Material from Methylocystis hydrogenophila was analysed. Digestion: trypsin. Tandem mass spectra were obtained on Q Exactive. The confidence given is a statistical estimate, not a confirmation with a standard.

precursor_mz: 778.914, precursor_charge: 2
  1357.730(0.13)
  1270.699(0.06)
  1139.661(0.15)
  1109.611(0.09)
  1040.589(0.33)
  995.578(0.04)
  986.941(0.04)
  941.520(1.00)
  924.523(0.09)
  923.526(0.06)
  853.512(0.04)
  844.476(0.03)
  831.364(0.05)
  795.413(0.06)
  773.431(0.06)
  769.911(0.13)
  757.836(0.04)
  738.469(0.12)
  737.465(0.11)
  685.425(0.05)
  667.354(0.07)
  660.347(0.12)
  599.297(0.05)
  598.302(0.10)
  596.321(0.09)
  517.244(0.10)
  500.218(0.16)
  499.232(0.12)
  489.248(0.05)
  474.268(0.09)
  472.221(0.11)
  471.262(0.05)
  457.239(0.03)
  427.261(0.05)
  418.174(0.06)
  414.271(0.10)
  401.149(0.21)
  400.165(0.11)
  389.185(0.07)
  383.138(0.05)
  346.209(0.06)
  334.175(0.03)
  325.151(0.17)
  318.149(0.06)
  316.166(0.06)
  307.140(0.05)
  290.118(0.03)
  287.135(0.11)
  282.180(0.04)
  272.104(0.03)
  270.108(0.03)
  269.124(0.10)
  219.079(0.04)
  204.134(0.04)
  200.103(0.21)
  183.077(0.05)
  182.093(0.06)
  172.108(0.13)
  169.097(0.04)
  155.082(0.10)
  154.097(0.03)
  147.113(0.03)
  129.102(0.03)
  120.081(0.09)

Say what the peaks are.
147.11,y1 +K
346.21,y3 +AQ
474.27,y4 +Q
660.35,y5 +W
773.43,y6 +L
844.48,y7 +A
941.52,y8 +P
471.26,y8^2+
1040.59,y9 +V
1139.66,y10 +V
1270.70,y11 +M
1357.73,y12 +S
200.10,b2 +QA
287.14,b3 +S
418.17,b4 +M
517.24,b5 +V
129.10,y1-18
457.24,y4-17
182.09,b2-18
183.08,b2-17
269.12,b3-18
270.11,b3-17
400.17,b4-18
401.15,b4-17
499.23,b5-18
500.22,b5-17
598.30,b6-18
172.11,a2
489.25,a5
769.91,p-18^2+
169.10,internal PA
219.08,internal SM
272.10,internal ASM-18
282.18,internal PAL
290.12,internal ASM
318.15,internal SMV
389.19,internal ASMV
596.32,internal PALWQ
667.35,internal PALWQA

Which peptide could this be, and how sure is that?
QASMVVPALWQAQK
Confidence in the match: 0.99

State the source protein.
NADH-quinone oxidoreductase subunit NuoE (nuoE, A0ABX6EIK2, Methylocystis rosea), residues 36 to 49.